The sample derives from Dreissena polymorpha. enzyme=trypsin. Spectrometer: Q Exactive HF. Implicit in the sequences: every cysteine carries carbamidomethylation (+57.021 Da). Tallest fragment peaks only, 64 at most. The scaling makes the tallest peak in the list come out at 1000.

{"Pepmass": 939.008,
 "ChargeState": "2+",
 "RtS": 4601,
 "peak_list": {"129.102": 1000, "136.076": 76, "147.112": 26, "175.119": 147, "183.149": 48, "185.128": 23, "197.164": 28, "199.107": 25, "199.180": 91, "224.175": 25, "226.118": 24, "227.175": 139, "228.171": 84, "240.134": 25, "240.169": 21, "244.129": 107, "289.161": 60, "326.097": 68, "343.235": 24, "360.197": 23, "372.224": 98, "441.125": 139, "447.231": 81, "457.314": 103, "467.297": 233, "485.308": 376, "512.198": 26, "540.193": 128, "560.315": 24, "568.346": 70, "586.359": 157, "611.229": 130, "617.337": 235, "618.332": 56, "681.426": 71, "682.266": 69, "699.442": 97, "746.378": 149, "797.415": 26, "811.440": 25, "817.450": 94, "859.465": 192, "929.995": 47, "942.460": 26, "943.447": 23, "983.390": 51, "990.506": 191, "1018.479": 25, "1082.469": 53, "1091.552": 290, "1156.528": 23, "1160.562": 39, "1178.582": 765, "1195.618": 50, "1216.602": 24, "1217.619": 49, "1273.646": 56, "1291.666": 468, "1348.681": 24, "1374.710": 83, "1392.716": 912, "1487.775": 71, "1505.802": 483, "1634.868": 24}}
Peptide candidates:
#1 SGVKLTLSTMLEGLSAGGR [99%]
Modifications: none
Elemental formula: C79H141N23O27S
Calculated monoisotopic mass: 1876.0088 Da
Intensity explained: 69%
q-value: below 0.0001
Source protein: Voltage-dependent anion-selective channel protein 2 (DPMN_181893, A0A9D4DEK2)
Residues: 252-270
Protein's organism: Dreissena polymorpha
Measured neutral mass: 1876.001 Da
Assignments:
y1: 175.12
b3-18: 226.12
int(VK): 228.17
b3: 244.13
y3: 289.16
int(KLT): 343.24
y4: 360.20
b4: 372.22
y5: 447.23
a5: 457.31
b5-18: 467.30
b5: 485.31
y6: 560.32
b6-18: 568.35
b6: 586.36
y7: 617.34
b7-18: 681.43
b7: 699.44
y8: 746.38
y16(2+): 817.45
y9: 859.47
y10: 990.51
y11: 1091.55
y12-18: 1160.56
y12: 1178.58
y13-18: 1273.65
y13: 1291.67
y14-18: 1374.71
y14: 1392.72
y15-18: 1487.78
y15: 1505.80